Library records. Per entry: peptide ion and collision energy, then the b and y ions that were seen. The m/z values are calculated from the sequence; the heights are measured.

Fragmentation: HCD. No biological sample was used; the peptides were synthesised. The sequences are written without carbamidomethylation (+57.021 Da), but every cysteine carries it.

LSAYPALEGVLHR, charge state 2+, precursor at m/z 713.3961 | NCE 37
m/z: 175.119 | I: 14 (y_1+)
m/z: 201.123 | I: 7 (b_2+)
m/z: 272.160 | I: 7 (b_3+)
m/z: 312.178 | I: 5 (y_2+)
m/z: 412.243 | I: 2 (y_7++)
m/z: 425.262 | I: 6 (y_3+)
m/z: 447.761 | I: 1 (y_8++)
m/z: 496.288 | I: 11 (y_9++)
m/z: 524.330 | I: 2 (y_4+)
m/z: 577.819 | I: 2 (y_10++)
m/z: 581.352 | I: 27 (y_5+)
m/z: 710.394 | I: 19 (y_6+)
m/z: 823.478 | I: 19 (y_7+)
m/z: 894.516 | I: 19 (y_8+)
m/z: 991.568 | I: 100 (y_9+)
m/z: 1154.632 | I: 5 (y_10+)
m/z: 1225.669 | I: 4 (y_11+)
m/z: 1312.701 | I: 2 (y_12+)

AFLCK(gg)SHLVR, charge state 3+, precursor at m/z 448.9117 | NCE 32
m/z: 175.119 | I: 34 (y_1+)
m/z: 219.113 | I: 30 (b_2+)
m/z: 262.669 | I: 2 (y_4++)
m/z: 274.187 | I: 24 (y_2+)
m/z: 306.185 | I: 3 (y_5++)
m/z: 332.197 | I: 4 (b_3+)
m/z: 387.271 | I: 25 (y_3+)
m/z: 427.254 | I: 20 (y_6++)
m/z: 507.269 | I: 100 (y_7++)
m/z: 524.330 | I: 30 (y_4+)
m/z: 563.811 | I: 75 (y_8++)
m/z: 611.362 | I: 78 (y_5+)
m/z: 637.345 | I: 8 (y_9++)
m/z: 853.500 | I: 42 (y_6+)
m/z: 1013.531 | I: 20 (y_7+)

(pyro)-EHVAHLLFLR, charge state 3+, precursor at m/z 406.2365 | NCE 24
m/z: 175.119 | I: 6 (y_1+)
m/z: 249.098 | I: 36 (b_2+)
m/z: 274.681 | I: 2 (y_4++)
m/z: 278.635 | I: 29 (b_5++)
m/z: 288.203 | I: 6 (y_2+)
m/z: 331.223 | I: 5 (y_5++)
m/z: 335.177 | I: 26 (b_6++)
m/z: 348.167 | I: 10 (b_3+)
m/z: 391.719 | I: 8 (b_7++)
m/z: 399.753 | I: 19 (y_6++)
m/z: 419.204 | I: 11 (b_4+)
m/z: 435.271 | I: 100 (y_3+)
m/z: 465.253 | I: 2 (b_8++)
m/z: 484.806 | I: 37 (y_8++)
m/z: 548.355 | I: 62 (y_4+)
m/z: 556.263 | I: 41 (b_5+)
m/z: 661.440 | I: 19 (y_5+)
m/z: 669.347 | I: 10 (b_6+)
m/z: 782.431 | I: 2 (b_7+)

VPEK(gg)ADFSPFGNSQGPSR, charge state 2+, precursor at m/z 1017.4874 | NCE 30
m/z: 175.119 | I: 5 (y_1+)
m/z: 197.128 | I: 7 (b_2+)
m/z: 326.171 | I: 5 (b_3+)
m/z: 359.204 | I: 7 (y_3+)
m/z: 416.225 | I: 14 (y_4+)
m/z: 544.284 | I: 7 (y_5+)
m/z: 568.309 | I: 20 (b_4+)
m/z: 631.316 | I: 12 (y_6+)
m/z: 639.346 | I: 18 (b_5+)
m/z: 745.359 | I: 5 (y_7+)
m/z: 754.373 | I: 17 (b_6+)
m/z: 802.380 | I: 28 (y_8+)
m/z: 854.906 | I: 17 (y_15++)
m/z: 901.441 | I: 17 (b_7+)
m/z: 919.427 | I: 5 (y_16++)
m/z: 949.449 | I: 5 (y_9+)
m/z: 967.953 | I: 87 (y_17++)
m/z: 988.473 | I: 22 (b_8+)
m/z: 1046.501 | I: 100 (y_10+)
m/z: 1133.533 | I: 56 (y_11+)
m/z: 1280.602 | I: 33 (y_12+)
m/z: 1395.629 | I: 35 (y_13+)
m/z: 1466.666 | I: 37 (y_14+)
m/z: 1708.804 | I: 3 (y_15+)
m/z: 1837.846 | I: 5 (y_16+)

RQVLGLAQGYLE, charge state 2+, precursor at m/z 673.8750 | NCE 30
m/z: 148.060 | I: 22 (y_1+)
m/z: 261.145 | I: 74 (y_2+)
m/z: 285.167 | I: 2 (b_2+)
m/z: 334.216 | I: 4 (b_6++)
m/z: 369.735 | I: 21 (b_7++)
m/z: 384.235 | I: 9 (b_3+)
m/z: 424.208 | I: 5 (y_3+)
m/z: 433.764 | I: 15 (b_8++)
m/z: 462.275 | I: 70 (b_9++)
m/z: 481.229 | I: 4 (y_4+)
m/z: 497.319 | I: 17 (b_4+)
m/z: 543.806 | I: 6 (b_10++)
m/z: 554.341 | I: 9 (b_5+)
m/z: 600.348 | I: 2 (b_11++)
m/z: 609.288 | I: 7 (y_5+)
m/z: 667.425 | I: 41 (b_6+)
m/z: 680.325 | I: 4 (y_6+)
m/z: 738.462 | I: 39 (b_7+)
m/z: 866.521 | I: 40 (b_8+)
m/z: 923.542 | I: 97 (b_9+)
m/z: 1086.605 | I: 100 (b_10+)
m/z: 1199.690 | I: 8 (b_11+)

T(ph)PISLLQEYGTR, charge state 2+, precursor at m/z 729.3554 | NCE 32
m/z: 175.119 | I: 3 (y_1+)
m/z: 276.167 | I: 4 (y_2+)
m/z: 279.074 | I: 1 (b_2+)
m/z: 333.188 | I: 4 (y_3+)
m/z: 392.158 | I: 4 (b_3+)
m/z: 496.251 | I: 10 (y_4+)
m/z: 625.294 | I: 9 (y_5+)
m/z: 638.848 | I: 7 (y_11++)
m/z: 753.353 | I: 23 (y_6+)
m/z: 866.437 | I: 29 (y_7+)
m/z: 979.521 | I: 18 (y_8+)
m/z: 1066.553 | I: 100 (y_9+)
m/z: 1179.637 | I: 13 (y_10+)
m/z: 1276.690 | I: 12 (y_11+)

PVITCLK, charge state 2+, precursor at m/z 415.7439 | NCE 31
m/z: 147.113 | I: 6 (y_1+)
m/z: 197.128 | I: 40 (b_2+)
m/z: 260.197 | I: 9 (y_2+)
m/z: 310.213 | I: 3 (b_3+)
m/z: 420.228 | I: 21 (y_3+)
m/z: 521.275 | I: 39 (y_4+)
m/z: 571.291 | I: 2 (b_5+)
m/z: 634.359 | I: 100 (y_5+)
m/z: 733.428 | I: 52 (y_6+)